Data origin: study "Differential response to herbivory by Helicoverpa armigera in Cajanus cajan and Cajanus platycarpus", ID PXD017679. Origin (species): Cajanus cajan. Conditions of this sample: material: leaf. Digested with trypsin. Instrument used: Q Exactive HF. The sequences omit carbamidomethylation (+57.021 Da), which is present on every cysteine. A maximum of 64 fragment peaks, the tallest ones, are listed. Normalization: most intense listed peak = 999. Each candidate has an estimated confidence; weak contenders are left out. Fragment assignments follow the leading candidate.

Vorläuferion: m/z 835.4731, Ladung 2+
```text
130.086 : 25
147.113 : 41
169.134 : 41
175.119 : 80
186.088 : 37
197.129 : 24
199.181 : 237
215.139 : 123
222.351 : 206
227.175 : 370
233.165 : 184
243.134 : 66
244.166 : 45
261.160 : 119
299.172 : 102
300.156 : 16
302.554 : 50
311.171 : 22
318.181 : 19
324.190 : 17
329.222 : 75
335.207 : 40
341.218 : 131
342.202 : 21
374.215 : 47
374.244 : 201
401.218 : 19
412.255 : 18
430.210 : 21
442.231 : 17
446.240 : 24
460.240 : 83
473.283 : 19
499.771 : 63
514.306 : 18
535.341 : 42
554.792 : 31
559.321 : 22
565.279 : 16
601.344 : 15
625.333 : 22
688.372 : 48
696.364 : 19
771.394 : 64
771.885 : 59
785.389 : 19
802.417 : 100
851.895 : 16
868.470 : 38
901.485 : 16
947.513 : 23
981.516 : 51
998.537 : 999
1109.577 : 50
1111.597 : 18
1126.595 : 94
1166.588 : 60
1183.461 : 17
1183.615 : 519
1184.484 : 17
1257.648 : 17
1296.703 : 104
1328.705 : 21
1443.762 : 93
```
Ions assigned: y(1) 175.119, y(3) 374.215, y(4) 473.283, y(5) 601.344, y(6) 688.372, y(7) 802.417, y(8) 901.485, y(9) 998.537, y(9)^2 499.771, y(10) 1126.595, y(11) 1183.615, y(12) 1296.703, y(13) 1443.762, b(2) 227.175, b(3) 374.244, y(7)-NH3 785.389, y(9)-NH3 981.516, y(10)-NH3 1109.577, y(10)-H2O^2 554.792, y(11)-NH3 1166.588, a(2) 199.181, int PV-CO 169.134, int GQ 186.088, int PV 197.129, int IF-CO 233.165, int IF 261.160, int IGQ 299.172, int PVN 311.171, int FIG 318.181, int FIGQ 446.240, int PVNSQV 625.333
Peptide call: IIFIGQPVNSQVAQR
Certainty: 99%
Mods: none
Molecular formula: C75H124N22O21
Theoretical neutral mass: 1668.9311 Da
Error: +0.3 ppm
Cleavages seen: 12 of 14
Species: Cajanus cajan